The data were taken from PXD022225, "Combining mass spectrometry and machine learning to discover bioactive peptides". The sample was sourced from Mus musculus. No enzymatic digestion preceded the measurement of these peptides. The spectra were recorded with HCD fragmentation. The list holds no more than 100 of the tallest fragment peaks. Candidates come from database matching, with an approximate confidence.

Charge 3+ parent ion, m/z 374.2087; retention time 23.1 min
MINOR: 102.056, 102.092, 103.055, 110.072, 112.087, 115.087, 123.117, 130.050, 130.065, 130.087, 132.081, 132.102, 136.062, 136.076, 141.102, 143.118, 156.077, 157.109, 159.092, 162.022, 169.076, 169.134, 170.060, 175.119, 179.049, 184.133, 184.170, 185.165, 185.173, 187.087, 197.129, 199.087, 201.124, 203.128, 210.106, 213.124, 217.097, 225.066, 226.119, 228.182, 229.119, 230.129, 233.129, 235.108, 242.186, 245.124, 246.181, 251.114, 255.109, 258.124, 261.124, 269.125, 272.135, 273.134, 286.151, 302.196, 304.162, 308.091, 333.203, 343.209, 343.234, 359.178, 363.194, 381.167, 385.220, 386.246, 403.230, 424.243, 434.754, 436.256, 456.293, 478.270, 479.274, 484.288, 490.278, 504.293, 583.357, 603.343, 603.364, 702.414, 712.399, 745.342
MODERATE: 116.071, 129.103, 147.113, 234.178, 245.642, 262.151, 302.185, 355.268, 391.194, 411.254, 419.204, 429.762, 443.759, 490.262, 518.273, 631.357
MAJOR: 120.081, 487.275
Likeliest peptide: TLKM(+15.99)LVTMAP (confidence 70%); alternatively something unlisted (confidence 30%)
Neutral mass: 1119.604 Da
Ions assigned:
  490.262 b4
  302.185 b5^2+
  419.204 y4
  245.642 b4^2+
  518.273 y5
  631.357 y6
  116.071 y1
  343.209 b6-NH3^2+
  343.234 b3
  197.129 b2-H2O
  702.414 b6
  603.364 b5